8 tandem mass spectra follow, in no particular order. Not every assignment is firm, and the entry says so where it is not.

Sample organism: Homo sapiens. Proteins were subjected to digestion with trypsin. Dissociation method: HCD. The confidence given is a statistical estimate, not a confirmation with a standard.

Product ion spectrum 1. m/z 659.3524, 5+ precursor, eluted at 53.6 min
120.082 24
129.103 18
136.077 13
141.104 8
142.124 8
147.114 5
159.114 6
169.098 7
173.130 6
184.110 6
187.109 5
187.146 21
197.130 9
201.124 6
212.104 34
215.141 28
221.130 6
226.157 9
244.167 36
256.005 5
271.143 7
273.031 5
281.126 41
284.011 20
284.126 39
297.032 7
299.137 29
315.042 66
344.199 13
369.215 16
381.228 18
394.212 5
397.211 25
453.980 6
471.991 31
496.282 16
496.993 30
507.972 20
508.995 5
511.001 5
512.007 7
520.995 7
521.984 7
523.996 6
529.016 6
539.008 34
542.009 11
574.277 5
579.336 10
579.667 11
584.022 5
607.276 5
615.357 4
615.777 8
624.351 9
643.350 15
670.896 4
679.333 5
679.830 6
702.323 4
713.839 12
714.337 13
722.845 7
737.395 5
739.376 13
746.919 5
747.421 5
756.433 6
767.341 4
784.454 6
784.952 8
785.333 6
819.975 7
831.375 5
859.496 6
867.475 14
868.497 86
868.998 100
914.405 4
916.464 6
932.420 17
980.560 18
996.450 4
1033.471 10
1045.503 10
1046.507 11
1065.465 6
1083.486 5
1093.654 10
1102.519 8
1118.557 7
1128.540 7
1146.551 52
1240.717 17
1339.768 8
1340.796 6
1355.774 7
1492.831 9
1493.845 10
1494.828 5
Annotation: 868.998 [y15²⁺ 13C], 868.497 [y15²⁺], 1146.551 [b10], 281.126 [internal PNS-H2O], 284.126 [internal PAD], 244.167 [y2], 299.137 [internal PNS], 215.141 [b2], 397.211 [internal IPAD], 120.082 [imm(F)], 187.146 [a2], 980.560 [y8], 129.103 [y1-H2O], 381.228 [y3], 1240.717 [y10], 369.215 [internal SIPA], 496.282 [internal PADIV], 643.350 [internal PADIVF], 867.475 [y7], 344.199 [b3-H2O], 714.337 [b13-NH3²⁺], 739.376 [y6], 713.839 [b13-H2O²⁺], 579.667 [y15³⁺ 13C], 1046.507 [b9 13C], 579.336 [y15³⁺], 1045.503 [b9], 1093.654 [y9], 226.157 [y2-H2O], 197.130 [b2-H2O], 624.351 [y5], 784.952 [y13²⁺ 13C], 722.845 [b13²⁺], 819.975 [y14²⁺], 1118.557 [a10], 1128.540 [b10-H2O], 916.464 [b8], 679.830 [b12²⁺ 13C], 784.454 [y13²⁺], 859.496 [y15-H2O²⁺], 679.333 [b12²⁺], 147.114 [y1]
Putative peptide: ITFPREGDETPNSIPADIVFIIKDKDHPK
Probability correct: 0.99

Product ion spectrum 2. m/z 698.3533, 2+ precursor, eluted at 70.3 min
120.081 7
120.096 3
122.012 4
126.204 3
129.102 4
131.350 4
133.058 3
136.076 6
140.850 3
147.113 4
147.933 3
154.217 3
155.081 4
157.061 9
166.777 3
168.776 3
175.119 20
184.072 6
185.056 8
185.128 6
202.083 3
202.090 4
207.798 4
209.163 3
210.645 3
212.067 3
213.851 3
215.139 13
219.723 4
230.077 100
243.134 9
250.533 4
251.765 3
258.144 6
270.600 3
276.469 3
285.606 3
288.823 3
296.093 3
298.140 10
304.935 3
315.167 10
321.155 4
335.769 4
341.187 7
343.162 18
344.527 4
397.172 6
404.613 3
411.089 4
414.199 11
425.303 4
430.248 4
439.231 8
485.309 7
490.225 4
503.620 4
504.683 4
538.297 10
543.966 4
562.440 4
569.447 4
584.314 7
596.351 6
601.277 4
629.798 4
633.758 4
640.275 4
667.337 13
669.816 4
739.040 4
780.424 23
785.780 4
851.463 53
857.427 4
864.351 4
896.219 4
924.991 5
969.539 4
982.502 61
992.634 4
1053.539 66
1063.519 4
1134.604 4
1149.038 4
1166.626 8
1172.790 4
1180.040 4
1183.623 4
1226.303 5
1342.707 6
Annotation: 230.077 [b2], 1053.539 [y9], 982.502 [y8], 851.463 [y7], 780.424 [y6], 175.119 [y1], 343.162 [b3], 667.337 [y5], 215.139 [internal LE-CO], 414.199 [b4], 538.297 [y4], 315.167 [a3], 243.134 [internal LE], 1166.626 [y10], 439.231 [y3], 397.172 [b4-NH3], 185.128 [internal IA], 136.076 [imm(Y)], 321.155 [y2-NH3], 202.083 [a2], 212.067 [b2-H2O]
Putative peptide: NN(deam)IAMALEVTYR
Probability correct: 0.80
Alternative assignments: N(deam)NIAMALEVTYR (0.15)
Too few site-determining ions to place the modification firmly.

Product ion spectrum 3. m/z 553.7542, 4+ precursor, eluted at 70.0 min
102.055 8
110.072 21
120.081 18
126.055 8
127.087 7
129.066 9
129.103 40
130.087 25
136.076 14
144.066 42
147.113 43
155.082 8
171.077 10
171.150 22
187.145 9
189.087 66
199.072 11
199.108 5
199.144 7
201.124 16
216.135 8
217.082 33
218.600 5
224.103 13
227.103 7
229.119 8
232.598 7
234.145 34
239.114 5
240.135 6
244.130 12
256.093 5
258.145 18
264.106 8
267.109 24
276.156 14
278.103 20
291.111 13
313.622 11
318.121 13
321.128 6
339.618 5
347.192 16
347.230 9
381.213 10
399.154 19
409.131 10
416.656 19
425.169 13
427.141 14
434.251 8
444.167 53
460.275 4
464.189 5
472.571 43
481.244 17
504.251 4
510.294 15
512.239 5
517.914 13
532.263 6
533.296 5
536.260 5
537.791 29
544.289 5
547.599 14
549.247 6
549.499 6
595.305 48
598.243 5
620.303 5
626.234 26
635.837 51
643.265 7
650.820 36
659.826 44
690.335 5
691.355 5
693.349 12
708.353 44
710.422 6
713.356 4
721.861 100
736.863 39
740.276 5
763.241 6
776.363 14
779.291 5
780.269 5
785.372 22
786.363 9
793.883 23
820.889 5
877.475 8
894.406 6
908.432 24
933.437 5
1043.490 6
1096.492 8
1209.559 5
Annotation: 595.305 [y10²⁺], 659.826 [y11²⁺], 708.353 [y12²⁺], 147.113 [y1], 472.571 [y12³⁺], 129.103 [y1-H2O], 736.863 [y13²⁺], 650.820 [y11-H2O²⁺], 537.791 [y9²⁺], 626.234 [b5], 130.087 [y1-NH3], 267.109 [b2], 793.883 [y14²⁺], 785.372 [y14-NH3²⁺], 110.072 [imm(H)], 278.103 [b4²⁺], 399.154 [b7²⁺], 258.145 [y2-H2O], 481.244 [y8²⁺], 201.124 [internal DL-CO], 347.192 [y3], 276.156 [y2], 427.141 [b3], 313.622 [b5²⁺], 409.131 [b3-H2O], 102.055 [imm(E)], 229.119 [internal DL], 155.082 [internal GP], 127.087 [internal GP-CO], 227.103 [internal PE], 549.247 [precursor-H2O⁴⁺], 549.499 [precursor-NH3⁴⁺], 780.269 [b7-NH3], 820.889 [y15-NH3²⁺], 239.114 [a2], 779.291 [b7-H2O], 740.276 [b6], 620.303 [y5], 598.243 [a5], 199.108 [internal PE-CO], 460.275 [y4]
Putative peptide: HEC(cam)QANGPEDLNRAC(cam)IAEK
Probability correct: 0.99

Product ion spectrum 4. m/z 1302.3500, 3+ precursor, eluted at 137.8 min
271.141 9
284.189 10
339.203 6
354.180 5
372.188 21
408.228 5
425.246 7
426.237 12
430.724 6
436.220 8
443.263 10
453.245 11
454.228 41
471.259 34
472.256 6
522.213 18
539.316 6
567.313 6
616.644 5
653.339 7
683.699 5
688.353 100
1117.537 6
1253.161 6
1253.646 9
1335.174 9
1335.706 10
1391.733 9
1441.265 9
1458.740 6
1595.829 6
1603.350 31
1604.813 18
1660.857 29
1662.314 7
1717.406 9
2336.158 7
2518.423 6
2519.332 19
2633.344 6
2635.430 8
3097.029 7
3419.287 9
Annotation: 688.353 [y6], 454.228 [b5-NH3], 471.259 [b5], 1603.350 [y29²⁺], 1660.857 [y30²⁺], 372.188 [b4], 453.245 [b5-H2O], 443.263 [a5], 1717.406 [y31²⁺], 271.141 [internal GNV], 1117.537 [y10], 1253.161 [y23²⁺], 567.313 [b6-NH3], 354.180 [b4-H2O]
Putative peptide: SLGNVIDPLDVIYGISLQGLHNQLLNSNLDPSEVEK with an M+1 precursor
Probability correct: 0.60
Alternative assignments: none of these (0.40)

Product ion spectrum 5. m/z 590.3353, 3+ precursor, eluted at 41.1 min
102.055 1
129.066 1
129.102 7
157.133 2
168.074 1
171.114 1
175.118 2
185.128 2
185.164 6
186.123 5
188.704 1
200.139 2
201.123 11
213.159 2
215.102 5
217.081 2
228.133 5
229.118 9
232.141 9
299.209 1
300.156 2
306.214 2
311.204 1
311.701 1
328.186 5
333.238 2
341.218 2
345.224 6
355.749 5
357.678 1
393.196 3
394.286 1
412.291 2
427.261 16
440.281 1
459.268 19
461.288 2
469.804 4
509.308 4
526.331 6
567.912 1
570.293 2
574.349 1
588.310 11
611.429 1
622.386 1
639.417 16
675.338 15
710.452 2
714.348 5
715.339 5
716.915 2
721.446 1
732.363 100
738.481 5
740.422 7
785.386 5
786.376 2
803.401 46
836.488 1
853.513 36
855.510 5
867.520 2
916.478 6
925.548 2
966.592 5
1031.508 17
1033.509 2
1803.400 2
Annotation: 732.363 [y7], 803.401 [y8], 853.513 [b8], 459.268 [y4], 1031.508 [y10], 427.261 [b8²⁺], 639.417 [b6], 675.338 [y6], 201.123 [internal DL-CO], 588.310 [y5], 229.118 [internal DL], 232.141 [y2], 345.224 [y3], 916.478 [y9], 526.331 [b5], 185.164 [internal LV-CO], 714.348 [y7-H2O], 215.102 [internal VD], 738.481 [b7], 785.386 [y8-H2O], 186.123 [internal GK], 715.339 [y7-NH3], 228.133 [internal LN], 966.592 [b9], 328.186 [internal LVD], 509.308 [b5-NH3], 393.196 [y8-H2O²⁺], 217.081 [internal SE], 341.218 [internal LNL], 175.118 [y1], 157.133 [internal LA-CO], 412.291 [b4], 786.376 [y8-NH3], 185.128 [internal LA], 570.293 [y5-H2O], 200.139 [internal LN-CO], 300.156 [internal DLA], 213.159 [internal LV], 311.204 [b6-H2O²⁺], 171.114 [b2], 836.488 [b8-NH3], 622.386 [b6-NH3], 299.209 [b3], 102.055 [imm(E)], 357.678 [y7-H2O²⁺], 311.701 [b6-NH3²⁺], 394.286 [b4-H2O], 129.066 [internal AG]
Putative peptide: IGKLNLVDLAGSENIGR
Probability correct: 0.99

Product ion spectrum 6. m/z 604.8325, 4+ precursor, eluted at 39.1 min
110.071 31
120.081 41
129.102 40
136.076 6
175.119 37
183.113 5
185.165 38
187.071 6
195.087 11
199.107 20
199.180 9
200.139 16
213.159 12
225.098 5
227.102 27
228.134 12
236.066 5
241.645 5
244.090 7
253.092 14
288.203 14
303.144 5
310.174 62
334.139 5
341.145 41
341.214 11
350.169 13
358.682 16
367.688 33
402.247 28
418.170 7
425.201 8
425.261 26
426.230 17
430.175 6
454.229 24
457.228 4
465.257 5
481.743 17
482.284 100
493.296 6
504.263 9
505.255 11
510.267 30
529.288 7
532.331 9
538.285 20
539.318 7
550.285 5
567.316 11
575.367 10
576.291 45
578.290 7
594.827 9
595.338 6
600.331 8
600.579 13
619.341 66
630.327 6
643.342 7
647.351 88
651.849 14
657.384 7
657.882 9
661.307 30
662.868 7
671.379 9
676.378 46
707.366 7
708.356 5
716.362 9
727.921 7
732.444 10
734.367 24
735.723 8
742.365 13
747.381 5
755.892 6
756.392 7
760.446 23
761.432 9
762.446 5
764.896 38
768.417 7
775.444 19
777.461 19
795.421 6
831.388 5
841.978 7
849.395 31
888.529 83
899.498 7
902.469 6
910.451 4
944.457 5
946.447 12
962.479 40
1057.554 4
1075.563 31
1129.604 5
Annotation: 482.284 [y4], 647.351 [b5], 888.529 [b7], 619.341 [y5], 310.174 [y5²⁺], 341.145 [internal PEN], 962.479 [y8], 185.165 [a2], 764.896 [y13²⁺], 175.119 [y1], 367.688 [y6²⁺], 849.395 [y7], 110.071 [imm(H)], 1075.563 [y9], 510.267 [y13³⁺], 227.102 [internal PE], 425.261 [y3], 734.367 [y6], 454.229 [internal PENI], 199.107 [internal PE-CO], 538.285 [y9²⁺], 481.743 [y8²⁺], 358.682 [y6-H2O²⁺], 200.139 [internal NI-CO], 288.203 [y2], 651.849 [y11²⁺], 253.092 [internal DH], 600.579 [precursor-NH3⁴⁺], 213.159 [b2], 228.134 [internal NI], 195.087 [internal HG], 567.316 [internal PENIL], 594.827 [y10²⁺], 671.379 [b11²⁺], 600.331 [precursor-H2O⁴⁺], 425.201 [y7²⁺], 899.498 [b15²⁺], 643.342 [y11-NH3²⁺], 756.392 [y13-H2O²⁺ 13C], 841.978 [b14²⁺], 707.366 [y12-H2O²⁺], 768.417 [y19³⁺], 662.868 [b11-NH3²⁺], 727.921 [b12²⁺], 630.327 [b5-NH3], 493.296 [b8²⁺], 136.076 [imm(Y)], 755.892 [y13-H2O²⁺], 241.645 [y4²⁺], 465.257 [y4-NH3], 225.098 [internal DH-CO], 831.388 [y7-H2O], 1057.554 [y9-H2O], 457.228 [internal LLDD]
Putative peptide: IVYRDLKPENILLDDHGHIR
Probability correct: 0.99

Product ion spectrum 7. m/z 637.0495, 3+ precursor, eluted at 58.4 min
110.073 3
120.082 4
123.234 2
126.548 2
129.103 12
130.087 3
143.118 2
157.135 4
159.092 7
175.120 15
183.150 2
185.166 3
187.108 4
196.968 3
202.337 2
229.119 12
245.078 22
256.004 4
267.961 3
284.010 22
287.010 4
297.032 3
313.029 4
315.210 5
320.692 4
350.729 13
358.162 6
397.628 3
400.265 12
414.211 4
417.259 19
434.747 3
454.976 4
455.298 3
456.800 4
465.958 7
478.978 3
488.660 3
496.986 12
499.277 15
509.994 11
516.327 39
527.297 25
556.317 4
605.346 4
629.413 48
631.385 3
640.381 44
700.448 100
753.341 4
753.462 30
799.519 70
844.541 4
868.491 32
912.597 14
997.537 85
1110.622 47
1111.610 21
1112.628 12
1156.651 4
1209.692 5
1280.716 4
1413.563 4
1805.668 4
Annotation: 700.448 [y6], 997.537 [b8], 799.519 [y7], 629.413 [y5], 1110.622 [b9], 640.381 [b5], 516.327 [y4], 868.491 [b7], 753.462 [b6], 527.297 [b4], 245.078 [internal DE], 417.259 [y3], 175.120 [y1], 499.277 [b8²⁺], 912.597 [y8], 350.729 [y6²⁺], 229.119 [internal LD], 400.265 [y7²⁺], 358.162 [internal LDE], 315.210 [y5²⁺], 1209.692 [b10], 414.211 [b3], 605.346 [b10²⁺], 1280.716 [b11], 320.692 [b5²⁺], 456.800 [y8²⁺], 434.747 [b7²⁺], 455.298 [internal LVNK]
Putative peptide: REQLLLDELVALVNKR
Probability correct: 0.99

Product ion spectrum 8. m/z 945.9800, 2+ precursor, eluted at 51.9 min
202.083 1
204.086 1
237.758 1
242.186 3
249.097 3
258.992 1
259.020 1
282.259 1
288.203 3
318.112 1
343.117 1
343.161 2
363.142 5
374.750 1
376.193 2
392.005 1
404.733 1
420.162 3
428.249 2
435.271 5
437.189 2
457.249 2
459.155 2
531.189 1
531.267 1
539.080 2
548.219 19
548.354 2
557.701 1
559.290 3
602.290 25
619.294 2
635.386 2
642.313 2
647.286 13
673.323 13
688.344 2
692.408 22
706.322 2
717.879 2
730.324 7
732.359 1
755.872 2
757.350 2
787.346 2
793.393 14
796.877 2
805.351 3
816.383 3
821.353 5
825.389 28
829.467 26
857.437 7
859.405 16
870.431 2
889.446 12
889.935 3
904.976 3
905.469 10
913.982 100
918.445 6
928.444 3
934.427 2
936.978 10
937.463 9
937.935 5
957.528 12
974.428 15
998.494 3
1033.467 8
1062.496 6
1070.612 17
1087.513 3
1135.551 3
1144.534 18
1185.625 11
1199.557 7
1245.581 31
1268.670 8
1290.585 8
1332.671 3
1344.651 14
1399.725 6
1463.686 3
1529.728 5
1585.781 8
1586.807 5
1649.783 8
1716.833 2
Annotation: 913.982 [precursor-CH4SO²⁺], 825.389 [y14²⁺], 829.467 [y7], 692.408 [y6], 1070.612 [y9], 793.393 [y14-CH4SO²⁺], 957.528 [y8], 889.446 [y15²⁺], 1185.625 [y10], 936.978 [precursor-H2O²⁺], 937.463 [precursor-NH3²⁺], 1268.670 [y11-CH4SO], 1585.781 [y14-CH4SO], 1649.783 [y14], 857.437 [y15-CH4SO²⁺], 1199.557 [b10], 1062.496 [b9], 821.353 [b7], 435.271 [y3], 1332.671 [y11], 998.494 [b9-CH4SO], 559.290 [b5], 1135.551 [b10-CH4SO], 816.383 [y14-H2O²⁺], 242.186 [b2], 288.203 [y2], 548.354 [y4], 1716.833 [b15], 757.350 [b7-CH4SO], 635.386 [y5], 796.877 [y13²⁺], 934.427 [b8], 428.249 [b4], 706.322 [b6], 732.359 [y12²⁺], 318.112 [internal GEM]
Putative peptide: LKGEMM(ox)DLQHGSLFLR
Probability correct: 0.98